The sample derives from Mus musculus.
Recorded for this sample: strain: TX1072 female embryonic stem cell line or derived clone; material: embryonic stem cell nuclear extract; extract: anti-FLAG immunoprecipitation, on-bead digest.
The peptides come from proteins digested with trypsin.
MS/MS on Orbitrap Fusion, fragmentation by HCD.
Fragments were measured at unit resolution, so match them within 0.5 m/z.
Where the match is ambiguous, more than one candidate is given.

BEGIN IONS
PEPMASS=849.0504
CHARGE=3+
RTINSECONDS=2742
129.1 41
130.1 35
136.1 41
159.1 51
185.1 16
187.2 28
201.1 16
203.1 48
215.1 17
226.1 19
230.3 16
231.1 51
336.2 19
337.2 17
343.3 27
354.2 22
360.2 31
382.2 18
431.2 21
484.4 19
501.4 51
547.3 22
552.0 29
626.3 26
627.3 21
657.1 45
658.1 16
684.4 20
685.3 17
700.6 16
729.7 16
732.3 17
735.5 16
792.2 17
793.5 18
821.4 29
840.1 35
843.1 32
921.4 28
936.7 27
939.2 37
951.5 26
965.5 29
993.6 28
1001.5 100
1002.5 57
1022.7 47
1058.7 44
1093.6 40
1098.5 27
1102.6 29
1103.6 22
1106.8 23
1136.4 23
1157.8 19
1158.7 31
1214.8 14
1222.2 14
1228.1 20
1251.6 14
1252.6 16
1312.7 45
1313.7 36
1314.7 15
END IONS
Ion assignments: y3 = 343.3; y5 = 547.3; y6 = 684.4; y9 = 1001.5; y9++ = 501.4; y10 = 1102.6; y10++ = 552.0; y12 = 1312.7; y12++ = 657.1; y17++ = 936.7; y19++ = 1022.7; y21++ = 1093.6; y21+++ = 729.7; b2 = 231.1; b3 = 360.2; b4 = 431.2; b16++ = 821.4; a2 = 203.1; Y immonium = 136.1; y9 isotope = 1002.5; y10 isotope = 1103.6; y12 isotope = 1313.7
Candidate: TEEAADGGMQNEPLTPGYHGFPAR, 0.99
Modifications: none
Mass error: -1.8 ppm
Intensity explained: 46%
Bond coverage: 12 of 23
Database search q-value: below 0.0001
Source protein: RNA binding protein fox-1 homolog 2 (Rbfox2, Q8BP71)
Protein's organism: Mus musculus
Neutral mass: 2544.129 Da
Stretches of unproven order: T1-E2, D6-G7, G8-E12, P13-L14, G17-Y18, G20-F21, P22-R24